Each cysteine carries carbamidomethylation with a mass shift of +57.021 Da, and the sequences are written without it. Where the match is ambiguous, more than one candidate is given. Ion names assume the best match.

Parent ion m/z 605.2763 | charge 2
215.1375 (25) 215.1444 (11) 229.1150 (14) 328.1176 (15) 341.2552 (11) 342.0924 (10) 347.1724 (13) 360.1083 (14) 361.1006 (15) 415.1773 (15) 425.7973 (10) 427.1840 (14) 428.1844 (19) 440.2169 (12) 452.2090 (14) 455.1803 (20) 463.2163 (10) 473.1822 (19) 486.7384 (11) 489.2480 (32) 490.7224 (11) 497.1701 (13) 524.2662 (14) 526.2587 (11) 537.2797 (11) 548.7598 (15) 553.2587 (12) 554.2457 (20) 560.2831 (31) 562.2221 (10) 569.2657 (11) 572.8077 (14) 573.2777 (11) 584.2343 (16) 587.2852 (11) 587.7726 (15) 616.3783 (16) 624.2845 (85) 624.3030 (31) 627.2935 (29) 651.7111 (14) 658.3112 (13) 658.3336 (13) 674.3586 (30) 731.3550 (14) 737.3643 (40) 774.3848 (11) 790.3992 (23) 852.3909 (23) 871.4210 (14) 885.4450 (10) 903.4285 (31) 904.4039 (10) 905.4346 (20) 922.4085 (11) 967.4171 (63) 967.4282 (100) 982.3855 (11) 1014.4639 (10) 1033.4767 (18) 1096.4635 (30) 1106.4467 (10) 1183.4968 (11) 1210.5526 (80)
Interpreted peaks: y5 = 624.2845; y6 = 737.3643; y7 = 852.3909; y8 = 967.4171; y9 = 1096.4635; b4 = 473.1822; y4-64 = 489.2480; y5-64 = 560.2831; b4-18 = 455.1803; a2 = 215.1375; prec-64^2 = 573.2777; internal DDIA = 415.1773
Possible sequences:
* LEDDIAM[Oxidation]CVK (confident, 99%)
Mods: oxidation on M7 | Molecular formula: C49H84N12O19S2 | Calculated mass: 1208.5417 Da | Intensity explained: 30% | Bond coverage: 5 of 9 | From protein: Nitropropane dioxygenase/trans-enoyl-CoA reductase family protein (CCNA_02457, A0A0H3CC55) | Organism: Caulobacter vibrioides | Stretches of unproven order: A6-K10

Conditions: Sampled organism(s): Caulobacter vibrioides NA1000. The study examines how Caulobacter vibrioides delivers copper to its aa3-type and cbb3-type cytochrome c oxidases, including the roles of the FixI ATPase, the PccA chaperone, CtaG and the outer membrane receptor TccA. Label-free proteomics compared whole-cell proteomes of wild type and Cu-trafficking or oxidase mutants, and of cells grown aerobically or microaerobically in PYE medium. Sample details: strain: NA1000; material: whole cells. The protease used was trypsin. The spectra were recorded on timsTOF Pro.